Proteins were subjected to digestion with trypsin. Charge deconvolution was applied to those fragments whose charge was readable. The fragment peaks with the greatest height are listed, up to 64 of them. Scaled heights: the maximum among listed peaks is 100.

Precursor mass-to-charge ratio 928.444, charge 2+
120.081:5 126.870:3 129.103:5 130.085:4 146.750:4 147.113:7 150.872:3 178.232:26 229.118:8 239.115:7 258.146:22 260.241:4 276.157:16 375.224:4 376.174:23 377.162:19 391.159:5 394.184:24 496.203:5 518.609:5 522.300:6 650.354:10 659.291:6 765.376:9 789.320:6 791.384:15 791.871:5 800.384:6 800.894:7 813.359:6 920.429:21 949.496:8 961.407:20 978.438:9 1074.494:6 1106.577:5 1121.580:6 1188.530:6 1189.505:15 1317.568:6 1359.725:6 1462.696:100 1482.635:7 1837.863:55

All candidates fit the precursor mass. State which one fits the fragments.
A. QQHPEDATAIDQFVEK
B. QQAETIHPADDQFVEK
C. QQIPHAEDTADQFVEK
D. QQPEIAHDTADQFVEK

QQHPEDATAIDQFVEK, choice A.

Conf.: firm
Assigned peaks:
147.113 y1+
276.157 y2+
375.224 y3+
522.300 y4+
650.354 y5+
765.376 y6+
949.496 y8+
1121.580 y10+
1462.696 y13+
800.384 y14++
394.184 b3+
978.438 b9+
129.103 y1-H2O+
130.085 y1-NH3+
258.146 y2-H2O+
791.384 y14-H2O++
791.871 y14-NH3++
239.115 b2-H2O+
376.174 b3-H2O+
377.162 b3-NH3+
789.320 b7-NH3+
961.407 b9-NH3+
1074.494 b10-NH3+
1188.530 b11-H2O+
1189.505 b11-NH3+
1317.568 b12-NH3+
659.291 b12-NH3++
229.118 int. ID
391.159 int. DQF
120.081 immonium F